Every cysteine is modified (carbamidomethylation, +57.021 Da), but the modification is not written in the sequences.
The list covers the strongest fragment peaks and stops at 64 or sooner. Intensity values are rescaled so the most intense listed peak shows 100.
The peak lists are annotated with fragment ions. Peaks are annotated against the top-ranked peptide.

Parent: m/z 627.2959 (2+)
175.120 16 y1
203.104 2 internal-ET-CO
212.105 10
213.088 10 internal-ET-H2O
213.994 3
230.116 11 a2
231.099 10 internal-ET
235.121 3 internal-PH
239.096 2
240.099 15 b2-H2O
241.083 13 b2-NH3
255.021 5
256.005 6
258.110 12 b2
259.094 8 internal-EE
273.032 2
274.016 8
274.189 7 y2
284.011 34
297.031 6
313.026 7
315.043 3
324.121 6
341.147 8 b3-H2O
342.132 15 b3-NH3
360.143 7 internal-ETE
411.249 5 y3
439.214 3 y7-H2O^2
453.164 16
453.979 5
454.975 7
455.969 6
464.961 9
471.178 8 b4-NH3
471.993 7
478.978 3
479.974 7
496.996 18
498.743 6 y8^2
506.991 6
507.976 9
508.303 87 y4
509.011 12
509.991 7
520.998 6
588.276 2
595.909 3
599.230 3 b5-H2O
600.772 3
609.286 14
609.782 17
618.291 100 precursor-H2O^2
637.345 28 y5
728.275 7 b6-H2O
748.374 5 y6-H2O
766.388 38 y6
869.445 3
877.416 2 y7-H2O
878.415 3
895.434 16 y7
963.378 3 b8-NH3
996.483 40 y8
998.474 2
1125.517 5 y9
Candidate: QETEEEPHVR
ID confidence: 0.99
Alternatives: none found
Chemical formula: C51H80N16O21
Intensity explained: 66%
Cleavages seen: 9 of 9
Protein: Solute carrier family 35 member F1 (SLC35F1, Q5T1Q4)
Residues: 397-406
Stretches of unproven order: none

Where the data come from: Material from Homo sapiens was analysed. Spectra were acquired by HCD fragmentation.